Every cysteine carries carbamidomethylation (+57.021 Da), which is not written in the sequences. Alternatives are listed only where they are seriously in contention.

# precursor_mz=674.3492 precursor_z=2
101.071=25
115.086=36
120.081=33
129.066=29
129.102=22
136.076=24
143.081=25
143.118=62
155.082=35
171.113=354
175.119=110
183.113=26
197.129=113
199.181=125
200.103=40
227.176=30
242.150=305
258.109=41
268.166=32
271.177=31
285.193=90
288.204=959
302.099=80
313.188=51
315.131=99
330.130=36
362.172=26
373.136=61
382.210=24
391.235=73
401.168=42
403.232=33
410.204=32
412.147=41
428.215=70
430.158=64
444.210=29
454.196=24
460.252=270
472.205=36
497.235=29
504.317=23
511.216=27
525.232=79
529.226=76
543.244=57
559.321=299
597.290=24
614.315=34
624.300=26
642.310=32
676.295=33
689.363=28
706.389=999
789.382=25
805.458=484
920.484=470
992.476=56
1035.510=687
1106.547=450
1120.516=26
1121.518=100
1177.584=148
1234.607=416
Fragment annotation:
y6+ 706.389
y2+ 288.204
y9+ 1035.510
y7+ 805.458
y8+ 920.484
y10+ 1106.547
y12+ 1234.607
b2+ 171.113
b3+ 242.150
y5+ 559.321
y4+ 460.252
y11+ 1177.584
y1+ 175.119
int(GAAD) 315.131
a4+ 285.193
int(ADD) 302.099
b6-H2O+ 525.232
b5+ 428.215
a2+ 143.118
int(AADD) 373.136
b6+ 543.244
b4+ 313.188
int(ADDV) 401.168
int(AAD) 258.109
int(GAA) 200.103
int(DDV) 330.130
int(AA-CO) 115.086
a7+ 614.315
F immonium 120.081
y3+ 403.232
b5-H2O+ 410.204
b7+ 642.310
y2-NH3+ 271.177
int(GA) 129.066
y6-NH3+ 689.363
b7-H2O+ 624.300
int(DVF) 362.172
int(GA-CO) 101.071
b8+ 789.382
int(AA) 143.081
ID: IGAADDVFVGDIR (prob. 99%)
Modifications: none
Elemental formula: C59H94N16O20
Calculated monoisotopic mass: 1346.6830 Da
Error: +0.6 ppm
Explained intensity: 87%
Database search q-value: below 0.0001
Protein match: NAD(P)-binding domain-containing protein (KIW84_034442, A0A9D4Y402)
Taxon: Pisum sativum

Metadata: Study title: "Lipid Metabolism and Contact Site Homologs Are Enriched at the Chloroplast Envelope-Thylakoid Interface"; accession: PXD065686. Origin (species): Lathyrus oleraceus. The sample: material: chloroplast membrane fraction; extract: sucrose gradient membrane fraction, in-gel tryptic digest. Digestion of the proteins employed trypsin. MS/MS acquired on Orbitrap Eclipse.